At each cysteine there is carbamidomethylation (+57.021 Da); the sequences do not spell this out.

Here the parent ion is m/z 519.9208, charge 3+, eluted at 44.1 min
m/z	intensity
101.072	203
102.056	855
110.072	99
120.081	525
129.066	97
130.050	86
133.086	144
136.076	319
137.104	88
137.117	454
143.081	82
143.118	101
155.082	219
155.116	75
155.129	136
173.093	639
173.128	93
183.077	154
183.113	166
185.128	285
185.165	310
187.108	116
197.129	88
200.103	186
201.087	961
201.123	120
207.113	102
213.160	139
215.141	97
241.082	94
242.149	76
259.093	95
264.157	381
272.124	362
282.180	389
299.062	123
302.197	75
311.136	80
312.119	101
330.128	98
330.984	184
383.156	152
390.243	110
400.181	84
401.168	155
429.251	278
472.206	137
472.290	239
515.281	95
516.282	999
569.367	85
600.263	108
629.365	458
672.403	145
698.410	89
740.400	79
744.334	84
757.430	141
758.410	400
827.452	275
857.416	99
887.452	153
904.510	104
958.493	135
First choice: AEAEAQAEELSFPR[Label:13C(6)15N(4)]
Match probability: 0.99
Next best: none close
Molecular formula: C60[13C]6H102N14[15N]4O25 | Precursor mass error: +3.8 ppm | Matched intensity: 62% | Cleavages seen: 12 of 13 | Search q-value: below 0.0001 | Protein: Pyruvate carboxylase, mitochondrial (PC, P11498) | Observed mass: 1556.741 Da | Stretches of unproven order: A1-E2
Assigned peaks:
101.072  imm(Q)
102.056  imm(E)
120.081  imm(F)
173.093  a2
173.128  int. LS-28
183.077  b2-18
183.113  int. LS-18
185.128  y1
200.103  int. AQ
201.087  b2
201.123  int. LS
241.082  int. EE-18
259.093  int. EE
272.124  b3
282.180  y2
312.119  int. EAE-18
330.128  int. EAE
383.156  b4-18
400.181  int. AEAQ
401.168  b4
429.251  y3
472.206  b5
516.282  y4
600.263  b6
629.365  y5
740.400  y6-18
758.410  y6
887.452  y7
958.493  y8

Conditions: Experimental condition: organism: Homo sapiens; hepatitis C virus; strain: Huh7.5; material: cell lysate streptavidin pull-down; extract: biotinylated proteins, streptavidin enrichment, in-gel trypsin digest. The proteins underwent trypsin digestion. MS instrument: Q Exactive | fragmentation: HCD.